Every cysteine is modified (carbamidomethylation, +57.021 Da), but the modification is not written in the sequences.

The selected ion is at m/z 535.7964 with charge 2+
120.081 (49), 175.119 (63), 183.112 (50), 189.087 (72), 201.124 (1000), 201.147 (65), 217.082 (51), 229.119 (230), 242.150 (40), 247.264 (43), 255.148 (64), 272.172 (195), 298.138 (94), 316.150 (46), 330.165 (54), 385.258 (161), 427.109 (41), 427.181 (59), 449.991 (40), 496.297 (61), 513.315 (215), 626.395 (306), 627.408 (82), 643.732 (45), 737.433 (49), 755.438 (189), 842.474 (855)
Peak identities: 175.119 [y1]; 272.172 [y2]; 385.258 [y3]; 513.315 [y4]; 626.395 [y5]; 755.438 [y6]; 842.474 [y7]; 229.119 [b2]; 316.150 [b3]; 255.148 [y2-NH3]; 737.433 [y6-H2O]; 298.138 [b3-H2O]; 427.181 [b4-H2O]; 201.124 [a2]; 189.087 [int. SE-CO]; 217.082 [int. SE]; 242.150 [int. LQ]; 330.165 [int. LSE]
Top candidate: DLSELQLPR
Conf.: 0.99
Mods: none
Elemental formula: C46H79N13O16
Calculated monoisotopic mass: 1069.5768 Da
Bonds covered: 7 of 8
Species: Ramazzottius varieornatus
Observed mass: 1069.578 Da

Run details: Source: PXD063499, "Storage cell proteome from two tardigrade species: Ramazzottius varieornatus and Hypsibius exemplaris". The study covers Ramazzottius varieornatus and Hypsibius exemplaris. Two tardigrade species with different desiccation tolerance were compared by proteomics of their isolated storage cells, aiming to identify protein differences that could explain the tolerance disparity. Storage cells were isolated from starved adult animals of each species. Recorded for this sample: material: storage cells; treatment: starved 48 h. Enzyme used for proteolysis: trypsin. Acquired on Orbitrap Exploris 480 with HCD.